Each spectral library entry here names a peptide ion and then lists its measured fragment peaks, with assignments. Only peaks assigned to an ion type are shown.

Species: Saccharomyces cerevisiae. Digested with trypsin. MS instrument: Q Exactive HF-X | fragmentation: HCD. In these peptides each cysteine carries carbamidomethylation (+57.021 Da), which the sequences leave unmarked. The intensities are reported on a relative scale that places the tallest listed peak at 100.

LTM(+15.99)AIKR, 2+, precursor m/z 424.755
m/z 74.061 (4) <imm(T)>
m/z 84.081 (3) <imm(K-NH3)>
m/z 86.097 (89) <imm(L/I)>
m/z 112.087 (3) <imm(R-NH3)>
m/z 175.119 (28) <y1>
m/z 187.144 (47) <a2>
m/z 197.128 (8) <b2-H2O>
m/z 215.139 (33) <b2>
m/z 219.078 (4) <internal-M(+15.99)A>
m/z 244.171 (3) <y4++>
m/z 249.091 (6) <internal-TM(+15.99)>
m/z 285.690 (25) <y5-CH4SO++>
m/z 303.214 (14) <y2>
m/z 317.689 (36) <y5++>
m/z 336.213 (41) <y6-CH4SO++>
m/z 344.163 (6) <b3-H2O>
m/z 359.207 (10) <y6-H2O++>
m/z 368.213 (100) <y6++>
m/z 392.755 (58) <p-CH4SO++>
m/z 415.748 (17) <p-H2O++>
m/z 416.299 (18) <y3>
m/z 433.210 (5) <b4>
m/z 487.335 (55) <y4>
m/z 570.372 (48) <y5-CH4SO>
m/z 634.371 (44) <y5>
m/z 671.417 (16) <y6-CH4SO>
m/z 717.413 (3) <y6-H2O>
m/z 735.420 (19) <y6>
Confidence: confident, 99%

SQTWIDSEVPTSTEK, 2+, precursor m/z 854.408
m/z 216.098 (75) <b2>
m/z 260.139 (18) <internal-TW-CO>
m/z 270.122 (9) <internal-TW-H2O>
m/z 288.134 (31) <internal-TW>
m/z 299.135 (23) <b3-H2O>
m/z 317.144 (36) <b3>
m/z 401.221 (8) <internal-TWI>
m/z 464.238 (10) <y4>
m/z 475.232 (13) <a4>
m/z 485.213 (38) <b4-H2O>
m/z 503.228 (11) <b4>
m/z 598.299 (11) <b5-H2O>
m/z 662.336 (100) <y6>
m/z 761.403 (18) <y7>
m/z 977.468 (27) <y9>
m/z 1092.505 (80) <y10>
m/z 1205.589 (46) <y11>
m/z 1391.658 (21) <y12>
m/z 1492.706 (14) <y13>
Confidence: confident, 99%